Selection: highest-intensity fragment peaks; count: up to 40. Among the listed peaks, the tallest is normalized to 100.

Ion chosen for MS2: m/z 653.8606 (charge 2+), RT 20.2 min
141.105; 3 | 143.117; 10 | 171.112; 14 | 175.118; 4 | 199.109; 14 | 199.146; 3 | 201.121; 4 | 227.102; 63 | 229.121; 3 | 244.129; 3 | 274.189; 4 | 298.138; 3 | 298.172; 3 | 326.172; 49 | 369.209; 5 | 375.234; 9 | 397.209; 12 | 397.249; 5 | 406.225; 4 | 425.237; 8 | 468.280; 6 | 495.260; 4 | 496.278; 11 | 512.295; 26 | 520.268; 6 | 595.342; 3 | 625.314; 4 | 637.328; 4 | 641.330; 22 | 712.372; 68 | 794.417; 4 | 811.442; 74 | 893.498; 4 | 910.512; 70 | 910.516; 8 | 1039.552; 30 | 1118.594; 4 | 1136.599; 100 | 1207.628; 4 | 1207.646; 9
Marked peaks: 143.117 = a2, 171.112 = b2, 175.118 = y1, 199.109 = int PE-CO, 199.146 = int VV, 227.102 = int PE, 274.189 = y2, 298.138 = int APE, 326.172 = int PEV, 375.234 = y3, 397.209 = b4, 406.225 = y7 2+, 425.237 = int PEVV, 468.280 = a5, 495.260 = y4-NH3, 496.278 = b5, 512.295 = y4, 595.342 = b6, 625.314 = int PEVVAE, 641.330 = y5, 712.372 = y6, 794.417 = y7-NH3, 811.442 = y7, 893.498 = y8-NH3, 910.512 = y8, 1039.552 = y9, 1118.594 = y10-H2O, 1136.599 = y10, 1207.646 = y11
Candidate peptides:
- VAPEVVAEHTVR - 0.99
Mods: none | Mass error: +1.9 ppm | Backbone bonds with an ion: 11 of 11 | Source protein: Fructose-bisphosphate aldolase, cytoplasmic isozyme (ALDC, O65735) | Protein's organism: Cicer arietinum | Neutral mass: 1305.707 Da

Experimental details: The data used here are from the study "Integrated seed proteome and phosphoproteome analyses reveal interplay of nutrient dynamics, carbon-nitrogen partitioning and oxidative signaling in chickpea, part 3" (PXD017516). Species sampled: Cicer arietinum. The sample was digested using trypsin. Instrument for these spectra: TripleTOF 6600.